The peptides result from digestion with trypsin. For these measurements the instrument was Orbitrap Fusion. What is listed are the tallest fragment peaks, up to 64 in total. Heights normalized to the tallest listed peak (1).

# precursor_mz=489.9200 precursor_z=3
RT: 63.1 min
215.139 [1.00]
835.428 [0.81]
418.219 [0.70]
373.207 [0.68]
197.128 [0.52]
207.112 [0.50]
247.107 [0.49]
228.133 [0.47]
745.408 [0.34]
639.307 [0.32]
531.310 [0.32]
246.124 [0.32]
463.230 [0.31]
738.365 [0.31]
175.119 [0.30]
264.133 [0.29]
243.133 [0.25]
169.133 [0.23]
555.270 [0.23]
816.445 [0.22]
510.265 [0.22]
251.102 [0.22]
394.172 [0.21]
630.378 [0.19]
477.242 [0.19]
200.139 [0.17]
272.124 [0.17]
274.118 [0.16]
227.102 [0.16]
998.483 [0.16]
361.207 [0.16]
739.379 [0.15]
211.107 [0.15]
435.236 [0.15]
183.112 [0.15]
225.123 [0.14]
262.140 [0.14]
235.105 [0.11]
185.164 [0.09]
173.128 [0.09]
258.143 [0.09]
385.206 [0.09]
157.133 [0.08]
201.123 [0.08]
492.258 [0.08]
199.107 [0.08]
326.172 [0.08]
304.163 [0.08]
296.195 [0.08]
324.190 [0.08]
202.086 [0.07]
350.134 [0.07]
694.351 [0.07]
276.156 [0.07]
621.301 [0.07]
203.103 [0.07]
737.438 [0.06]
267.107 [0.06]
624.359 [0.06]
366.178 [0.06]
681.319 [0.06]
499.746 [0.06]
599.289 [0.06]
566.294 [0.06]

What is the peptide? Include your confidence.
  ELVQYPVEHPEK [0.99]

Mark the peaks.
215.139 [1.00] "a2"
835.428 [0.81] "y7"
418.219 [0.70] "y7(2+)"
373.207 [0.68] "y3"
197.128 [0.52] "none"
207.112 [0.50] "none"
247.107 [0.49] "none"
228.133 [0.47] "none"
745.408 [0.34] "none"
639.307 [0.32] "y5"
531.310 [0.32] "none"
246.124 [0.32] "none"
463.230 [0.31] "internal PVEH"
738.365 [0.31] "y6"
175.119 [0.30] "none"
264.133 [0.29] "none"
243.133 [0.25] "b2"
169.133 [0.23] "none"
555.270 [0.23] "y9-17(2+)"
816.445 [0.22] "none"
510.265 [0.22] "y4"
251.102 [0.22] "none"
394.172 [0.21] "none"
630.378 [0.19] "none"
477.242 [0.19] "none"
200.139 [0.17] "none"
272.124 [0.17] "none"
274.118 [0.16] "none"
227.102 [0.16] "none"
998.483 [0.16] "y8"
361.207 [0.16] "none"
739.379 [0.15] "none"
211.107 [0.15] "none"
435.236 [0.15] "none"
183.112 [0.15] "none"
225.123 [0.14] "b2-18"
262.140 [0.14] "none"
235.105 [0.11] "none"
185.164 [0.09] "none"
173.128 [0.09] "none"
258.143 [0.09] "y2-18"
385.206 [0.09] "none"
157.133 [0.08] "none"
201.123 [0.08] "none"
492.258 [0.08] "y4-18"
199.107 [0.08] "none"
326.172 [0.08] "internal PVE"
304.163 [0.08] "none"
296.195 [0.08] "none"
324.190 [0.08] "b3-18"
202.086 [0.07] "none"
350.134 [0.07] "none"
694.351 [0.07] "none"
276.156 [0.07] "y2"
621.301 [0.07] "y5-18"
203.103 [0.07] "none"
737.438 [0.06] "none"
267.107 [0.06] "none"
624.359 [0.06] "none"
366.178 [0.06] "internal VEH"
681.319 [0.06] "none"
499.746 [0.06] "y8(2+)"
599.289 [0.06] "none"
566.294 [0.06] "none"

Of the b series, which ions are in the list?
b2.